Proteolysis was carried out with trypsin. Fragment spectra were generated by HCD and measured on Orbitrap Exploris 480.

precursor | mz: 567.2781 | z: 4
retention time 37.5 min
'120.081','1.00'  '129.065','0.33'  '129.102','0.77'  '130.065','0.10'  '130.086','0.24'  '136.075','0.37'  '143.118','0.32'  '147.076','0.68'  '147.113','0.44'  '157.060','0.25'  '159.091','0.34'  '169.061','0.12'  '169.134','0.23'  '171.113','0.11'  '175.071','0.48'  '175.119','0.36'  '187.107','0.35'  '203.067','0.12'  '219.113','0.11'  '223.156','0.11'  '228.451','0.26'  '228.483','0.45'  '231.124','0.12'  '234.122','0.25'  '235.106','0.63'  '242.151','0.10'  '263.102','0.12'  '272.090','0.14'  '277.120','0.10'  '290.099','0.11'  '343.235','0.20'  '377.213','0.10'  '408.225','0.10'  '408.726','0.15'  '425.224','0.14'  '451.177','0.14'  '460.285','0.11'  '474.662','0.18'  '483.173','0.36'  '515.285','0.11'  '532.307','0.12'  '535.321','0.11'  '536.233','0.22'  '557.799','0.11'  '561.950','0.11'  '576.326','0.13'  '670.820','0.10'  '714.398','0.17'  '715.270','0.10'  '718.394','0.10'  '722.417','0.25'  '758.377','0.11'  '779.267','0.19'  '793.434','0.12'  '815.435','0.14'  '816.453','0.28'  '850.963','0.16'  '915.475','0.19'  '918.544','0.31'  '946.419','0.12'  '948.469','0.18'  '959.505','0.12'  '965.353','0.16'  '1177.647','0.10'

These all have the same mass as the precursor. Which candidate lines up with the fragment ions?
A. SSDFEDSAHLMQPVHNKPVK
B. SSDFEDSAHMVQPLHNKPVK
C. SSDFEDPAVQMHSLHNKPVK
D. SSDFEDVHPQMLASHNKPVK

A - SSDFEDSAHLMQPVHNKPVK. The number of matched b and y ions is 11 for A, 9 for B, 8 for C and 8 for D.

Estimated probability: 0.99
Interpreted peaks: y_1 at 147.113, y_3 at 343.235, y_6 at 722.417, y_8 at 918.544, y_10 at 1177.647, y_12²⁺ at 714.398, y_14²⁺ at 793.434, y_15²⁺ at 850.963, y_16²⁺ at 915.475, b_2 at 175.071, b_3 at 290.099, y_1-H2O at 129.102, y_1-NH3 at 130.086, y_9-NH3²⁺ at 515.285, b_2-H2O at 157.060, b_3-H2O at 272.090, a_2 at 147.076, int(PVHNK) at 576.326, imm(F) at 120.081